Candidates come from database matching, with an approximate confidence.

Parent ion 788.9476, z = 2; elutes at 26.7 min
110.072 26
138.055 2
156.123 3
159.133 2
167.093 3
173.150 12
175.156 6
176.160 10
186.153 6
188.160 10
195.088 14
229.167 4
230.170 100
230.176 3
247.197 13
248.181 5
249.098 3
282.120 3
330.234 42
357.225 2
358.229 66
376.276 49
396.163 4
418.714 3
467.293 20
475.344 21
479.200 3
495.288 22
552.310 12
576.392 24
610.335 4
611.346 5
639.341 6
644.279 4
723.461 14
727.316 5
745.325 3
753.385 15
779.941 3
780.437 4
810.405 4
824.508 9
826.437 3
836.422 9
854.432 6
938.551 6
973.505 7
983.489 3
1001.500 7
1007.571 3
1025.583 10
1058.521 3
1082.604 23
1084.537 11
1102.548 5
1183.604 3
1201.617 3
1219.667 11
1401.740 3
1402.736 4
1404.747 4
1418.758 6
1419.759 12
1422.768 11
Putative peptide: [+229.1629]-QHGSNTFTVK[+229.1629], 0.99
Mods: a TMT 6/10/11-plex tag on the N-terminus and a TMT 6/10/11-plex tag on K10
Molecular formula: C64[13C]8H115N17[15N]2O20
Calculated mass: 1575.8775 Da
Precursor mass error: +2.0 ppm
Explained intensity: 80%
Backbone bonds with an ion: 9 of 9
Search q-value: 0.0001
Protein match: Myc box-dependent-interacting protein 1 (BIN1, O00499)
Species: Homo sapiens
Precursor neutral mass: 1575.881 Da
Order taken from the database: none
Matched peaks: 376.276: y1, 475.344: y2, 576.392: y3, 723.461: y4, 824.508: y5, 938.551: y6, 1025.583: y7, 1082.604: y8, 1219.667: y9, 610.335: y9++, 358.229: b1, 495.288: b2, 552.310: b3, 639.341: b4, 753.385: b5, 854.432: b6, 1001.500: b7, 1102.548: b8, 1201.617: b9, 1007.571: y7-H2O, 836.422: b6-H2O, 418.714: b6-H2O++, 983.489: b7-H2O, 1084.537: b8-H2O, 1183.604: b9-H2O, 330.234: a1, 467.293: a2, 611.346: a4, 826.437: a6, 973.505: a7, 779.941: parent-H2O++, 780.437: parent-NH3++, 167.093: int. HG-CO, 195.088: int. HG, 282.120: int. HGS, 396.163: int. HGSN, 110.072: imm. H, 230.170: cleaved tag

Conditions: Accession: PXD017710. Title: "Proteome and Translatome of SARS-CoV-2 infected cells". Sample source (organism): Homo sapiens. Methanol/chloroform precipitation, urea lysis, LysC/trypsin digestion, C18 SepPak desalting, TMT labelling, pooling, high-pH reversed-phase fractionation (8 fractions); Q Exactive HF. The sample: run type: fraction series; material: cells; fraction: 8. Digestion of the proteins employed trypsin. Mass spectrometer: Q Exactive HF. Fragmentation method: HCD.